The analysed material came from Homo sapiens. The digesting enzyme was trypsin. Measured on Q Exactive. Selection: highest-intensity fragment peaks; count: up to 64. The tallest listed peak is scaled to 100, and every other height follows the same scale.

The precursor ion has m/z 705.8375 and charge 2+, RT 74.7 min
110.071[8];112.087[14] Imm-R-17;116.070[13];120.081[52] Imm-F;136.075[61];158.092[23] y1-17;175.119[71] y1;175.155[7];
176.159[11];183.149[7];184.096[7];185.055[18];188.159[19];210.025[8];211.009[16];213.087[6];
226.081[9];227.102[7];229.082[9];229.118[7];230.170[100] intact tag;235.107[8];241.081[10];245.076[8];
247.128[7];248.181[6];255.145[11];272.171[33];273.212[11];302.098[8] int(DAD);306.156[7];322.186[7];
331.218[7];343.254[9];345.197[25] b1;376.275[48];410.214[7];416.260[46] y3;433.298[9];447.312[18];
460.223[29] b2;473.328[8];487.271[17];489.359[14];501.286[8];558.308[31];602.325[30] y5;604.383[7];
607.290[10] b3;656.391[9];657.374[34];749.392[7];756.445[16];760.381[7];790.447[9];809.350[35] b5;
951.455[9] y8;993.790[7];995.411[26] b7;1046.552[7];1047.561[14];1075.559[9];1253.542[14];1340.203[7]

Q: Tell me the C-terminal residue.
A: Residue: arginine (R).

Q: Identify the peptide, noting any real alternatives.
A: [TMT6plex]-DDFSDADQLR (prob. 98%)

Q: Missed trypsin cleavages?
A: Missed cleavages: none.

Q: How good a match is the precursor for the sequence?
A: m/z calculated: 705.8386. Resulting error: -1.5 ppm.

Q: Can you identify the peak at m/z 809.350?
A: You are looking at b5 at m/z 809.350, which corresponds to the first 5 residues (DDFSD), charge 1+.